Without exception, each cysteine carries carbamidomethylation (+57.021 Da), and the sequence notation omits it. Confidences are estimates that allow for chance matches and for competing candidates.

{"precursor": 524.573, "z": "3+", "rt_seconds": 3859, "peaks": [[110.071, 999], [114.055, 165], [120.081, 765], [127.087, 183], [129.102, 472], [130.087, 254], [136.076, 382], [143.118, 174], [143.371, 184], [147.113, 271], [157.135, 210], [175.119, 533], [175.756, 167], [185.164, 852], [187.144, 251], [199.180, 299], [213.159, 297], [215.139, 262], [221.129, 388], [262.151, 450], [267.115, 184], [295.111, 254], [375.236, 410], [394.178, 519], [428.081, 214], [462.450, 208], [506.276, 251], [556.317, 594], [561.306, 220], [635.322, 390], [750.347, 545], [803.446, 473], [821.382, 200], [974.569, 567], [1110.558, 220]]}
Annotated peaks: imm. F (120.081), y6 (750.347), y1 (175.119), b3 (394.178), y2 (262.151), y3 (375.236), y5 (635.322), b2 (295.111), y4 (506.276), y7 (821.382), a2 (267.115)
Top hit: M[Oxidation]FVLDEADEMLSR
Chance of being right: 0.99
Mods: oxidation on M1
Elemental formula: C66H106N16O24S2
Calculated monoisotopic mass: 1570.7007 Da
Bond coverage: 9 of 12
Measured neutral mass: 1570.697 Da
Residues whose order the peaks leave open: M1-F2, L4-E6

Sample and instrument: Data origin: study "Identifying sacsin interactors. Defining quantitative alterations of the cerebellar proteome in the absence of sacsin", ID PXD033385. Species listed for the study: Homo sapiens and Mus musculus. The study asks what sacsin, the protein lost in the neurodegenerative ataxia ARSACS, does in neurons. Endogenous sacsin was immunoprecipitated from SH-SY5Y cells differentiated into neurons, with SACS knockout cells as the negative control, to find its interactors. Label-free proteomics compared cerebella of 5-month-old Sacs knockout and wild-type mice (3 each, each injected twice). Sample details: strain: C57BL/6; material: cerebellum; genotype: wild type; extract: whole tissue lysate (8 M urea); method: Orbitrap Exploris 480. The peptides result from digestion with trypsin. The data were collected using HCD fragmentation.